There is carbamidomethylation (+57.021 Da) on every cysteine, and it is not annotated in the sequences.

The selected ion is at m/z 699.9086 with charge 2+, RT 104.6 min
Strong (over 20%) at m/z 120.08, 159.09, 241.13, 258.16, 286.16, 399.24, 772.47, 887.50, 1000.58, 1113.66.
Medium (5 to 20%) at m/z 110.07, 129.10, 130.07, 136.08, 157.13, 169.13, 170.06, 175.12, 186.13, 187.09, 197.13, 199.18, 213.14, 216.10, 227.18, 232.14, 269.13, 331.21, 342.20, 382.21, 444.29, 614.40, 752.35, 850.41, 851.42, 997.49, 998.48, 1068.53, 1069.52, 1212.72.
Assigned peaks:
- 175.12: y1 +R
- 232.14: y2 +G
- 331.21: y3 +V
- 444.29: y4 +I
- 614.40: y6 +GL
- 772.47: y8 +AS
- 887.50: y9 +D
- 1000.58: y10 +I
- 1113.66: y11 +L
- 1212.72: y12 +V
- 286.16: b2 +WV
- 399.24: b3 +L
- 258.16: a2
- 199.18: int. LI-CO
- 216.10: int. ASG
- 227.18: int. LI
- 342.20: int. LID
- 159.09: immonium W
Likeliest peptide: WVLIDASGLIVGR (confident)
Formula: C65H107N17O17
Monoisotopic mass: 1397.8031 Da
Cleavages seen: 10 of 12
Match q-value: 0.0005
Protein match: Large ribosomal subunit protein uL13 (rplM, A0A3G8M262)
Position in protein: 17-29
Precursor neutral mass: 1397.803 Da

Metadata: The sample analysed here came from Methylocystis hydrogenophila. Cell pellets lysed by sonication in 2% sodium deoxycholate with TCEP at 95 °C, alkylated with iodoacetamide, digested with LysC and trypsin, SDC removed with TFA, C18 desalted; label-free LC-MS/MS on Q Exactive. Conditions of this sample: strain: SC2; material: cells. Proteolytic enzyme: trypsin. Spectrometer: Q Exactive.